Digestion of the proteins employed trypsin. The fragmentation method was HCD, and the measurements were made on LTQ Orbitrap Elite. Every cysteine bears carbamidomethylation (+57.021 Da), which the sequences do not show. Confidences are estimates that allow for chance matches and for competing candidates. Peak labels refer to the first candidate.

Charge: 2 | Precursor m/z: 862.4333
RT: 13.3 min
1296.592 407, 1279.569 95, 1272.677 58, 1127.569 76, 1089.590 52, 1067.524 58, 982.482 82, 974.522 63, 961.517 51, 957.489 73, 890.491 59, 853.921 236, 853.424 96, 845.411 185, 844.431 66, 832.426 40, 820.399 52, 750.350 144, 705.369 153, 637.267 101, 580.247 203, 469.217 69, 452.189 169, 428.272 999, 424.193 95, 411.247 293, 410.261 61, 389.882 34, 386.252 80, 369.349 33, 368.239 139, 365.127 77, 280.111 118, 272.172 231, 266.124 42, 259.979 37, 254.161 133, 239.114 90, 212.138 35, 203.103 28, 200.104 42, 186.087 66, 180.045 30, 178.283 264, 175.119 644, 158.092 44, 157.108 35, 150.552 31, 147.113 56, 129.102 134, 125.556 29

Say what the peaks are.
175.12 = y(1), 428.27 = y(3), 974.52 = y(8), 1272.68 = y(11), 705.37 = y(12)++, 186.09 = b(2), 452.19 = b(4), 580.25 = b(5), 637.27 = b(6), 750.35 = b(7), 1067.52 = b(10), 1296.59 = b(12), 157.11 = y(1)-H2O, 410.26 = y(3)-H2O, 411.25 = y(3)-NH3, 957.49 = y(8)-NH3, 1279.57 = b(12)-NH3, 158.09 = a(2), 424.19 = a(4), 853.42 = parent-H2O++, 853.92 = parent-NH3++, 254.16 = internal PR, 266.12 = internal HQ

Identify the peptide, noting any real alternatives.
ANEHQGIGFLNDPRR (prob. 0.99)

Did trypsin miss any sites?
The number of missed sites is 1: after R14.

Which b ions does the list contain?
b2, b4, b5, b6, b7, b10 and b12.